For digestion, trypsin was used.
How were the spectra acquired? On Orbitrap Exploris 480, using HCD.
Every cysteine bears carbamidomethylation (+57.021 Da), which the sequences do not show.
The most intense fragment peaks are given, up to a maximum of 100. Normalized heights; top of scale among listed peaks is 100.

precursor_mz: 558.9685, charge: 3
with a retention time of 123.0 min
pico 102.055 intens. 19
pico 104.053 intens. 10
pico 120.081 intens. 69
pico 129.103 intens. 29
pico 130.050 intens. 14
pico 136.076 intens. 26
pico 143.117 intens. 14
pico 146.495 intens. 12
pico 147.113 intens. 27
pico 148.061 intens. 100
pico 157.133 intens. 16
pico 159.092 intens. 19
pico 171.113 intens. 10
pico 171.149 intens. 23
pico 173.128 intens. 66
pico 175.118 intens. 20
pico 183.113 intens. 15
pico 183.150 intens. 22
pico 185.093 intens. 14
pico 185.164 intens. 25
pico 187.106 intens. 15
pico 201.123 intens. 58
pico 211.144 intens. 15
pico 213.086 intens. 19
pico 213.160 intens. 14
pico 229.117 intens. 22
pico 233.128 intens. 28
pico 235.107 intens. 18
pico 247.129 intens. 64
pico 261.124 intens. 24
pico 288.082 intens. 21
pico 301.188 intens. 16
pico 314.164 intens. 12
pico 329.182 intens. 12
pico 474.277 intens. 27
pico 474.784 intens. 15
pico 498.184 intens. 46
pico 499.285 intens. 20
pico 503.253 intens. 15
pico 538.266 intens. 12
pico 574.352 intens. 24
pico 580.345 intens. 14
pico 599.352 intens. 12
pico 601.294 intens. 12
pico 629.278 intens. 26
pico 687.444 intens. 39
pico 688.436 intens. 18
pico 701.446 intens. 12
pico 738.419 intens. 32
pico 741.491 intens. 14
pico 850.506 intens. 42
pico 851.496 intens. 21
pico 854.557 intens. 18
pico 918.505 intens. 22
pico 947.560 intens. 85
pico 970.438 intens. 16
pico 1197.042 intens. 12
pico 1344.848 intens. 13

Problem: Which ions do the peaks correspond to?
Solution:
147.11  y1
574.35  y5
687.44  y6
850.51  y7
947.56  y8
474.28  y8²⁺
229.12  b2
629.28  b6
129.10  y1-H2O
498.18  b5-H2O
970.44  b9-H2O
102.06  a1
201.12  a2
288.08  internal GDD
329.18  internal NLT
136.08  Imm-Y

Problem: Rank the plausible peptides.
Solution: EVGDDIVPYLVNLTK, high